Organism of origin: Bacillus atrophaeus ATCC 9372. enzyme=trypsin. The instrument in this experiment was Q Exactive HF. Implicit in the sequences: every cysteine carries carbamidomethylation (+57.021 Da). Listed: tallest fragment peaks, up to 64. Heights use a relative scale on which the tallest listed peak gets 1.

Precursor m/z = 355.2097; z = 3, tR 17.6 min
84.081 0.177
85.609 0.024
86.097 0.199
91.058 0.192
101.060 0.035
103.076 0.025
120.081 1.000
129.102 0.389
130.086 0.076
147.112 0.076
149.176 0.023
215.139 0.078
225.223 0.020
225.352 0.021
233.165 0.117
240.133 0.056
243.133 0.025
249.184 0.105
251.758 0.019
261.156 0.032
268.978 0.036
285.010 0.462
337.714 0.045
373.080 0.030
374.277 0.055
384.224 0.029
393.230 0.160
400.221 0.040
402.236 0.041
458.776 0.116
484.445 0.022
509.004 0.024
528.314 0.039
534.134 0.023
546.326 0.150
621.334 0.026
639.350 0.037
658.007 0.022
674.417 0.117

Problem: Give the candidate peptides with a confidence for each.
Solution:
1) FLEKGDKVK | near certain

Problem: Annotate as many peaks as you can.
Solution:
m/z 120.081: F immonium
m/z 129.102: y1-H2O
m/z 86.097: L/I immonium
m/z 84.081: K-NH3 immonium
m/z 393.230: y7-H2O++
m/z 546.326: y5
m/z 233.165: a2
m/z 674.417: y6
m/z 458.776: y8++
m/z 215.139: int LE-CO
m/z 147.112: y1
m/z 130.086: y1-NH3
m/z 374.277: y3
m/z 337.714: y6++
m/z 402.236: y7++
m/z 400.221: int GDKV
m/z 528.314: y5-H2O
m/z 261.156: b2
m/z 243.133: int LE